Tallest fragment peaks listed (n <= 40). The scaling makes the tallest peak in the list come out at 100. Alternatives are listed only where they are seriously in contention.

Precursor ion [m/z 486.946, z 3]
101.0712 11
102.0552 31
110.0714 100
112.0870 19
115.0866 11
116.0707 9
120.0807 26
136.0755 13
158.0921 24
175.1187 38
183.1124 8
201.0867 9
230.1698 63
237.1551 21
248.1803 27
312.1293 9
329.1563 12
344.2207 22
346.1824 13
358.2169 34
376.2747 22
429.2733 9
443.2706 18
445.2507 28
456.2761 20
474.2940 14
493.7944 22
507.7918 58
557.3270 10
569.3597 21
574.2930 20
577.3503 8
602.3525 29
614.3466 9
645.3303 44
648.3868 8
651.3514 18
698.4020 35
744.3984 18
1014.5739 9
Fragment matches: {"175.1187": "y1+ +R", "346.1824": "y3+ +NG", "445.2507": "y4+ +V", "574.2930": "y5+ +E", "645.3303": "y6+ +A", "744.3984": "y7+ +V", "237.1551": "b2++ +(tmt)-SR", "358.2169": "b4++ +LE", "443.2706": "b6++ +VA", "1014.5739": "b7+ +E", "507.7918": "b7++", "557.3270": "b8++ +V", "614.3466": "b9++ +N", "158.0921": "y1-NH3+", "329.1563": "y3-NH3+", "456.2761": "b2-NH3+", "569.3597": "b3-NH3+", "698.4020": "b4-NH3+", "201.0867": "int(AE)", "102.0552": "imm(E)", "112.0870": "imm(R-NH3)", "230.1698": "whole tag"}
Proposed sequence: (tmt)-SRLEVAEVNGR (firm, 99%)
Mods: a TMT 6/10/11-plex tag on the N-terminus
Elemental formula: C58[13C]4H108N19[15N]O20
Calculated mass: 1457.8153 Da
Backbone bonds with an ion: 8 of 10
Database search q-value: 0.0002
Source protein: Calcium-binding and coiled-coil domain-containing protein 1 (Calcoco1, Q8CGU1)
Taxon: Mus musculus
Neutral mass: 1457.816 Da

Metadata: Sample: Mus musculus. Proteins were digested with trypsin. Instrument: Q Exactive, HCD.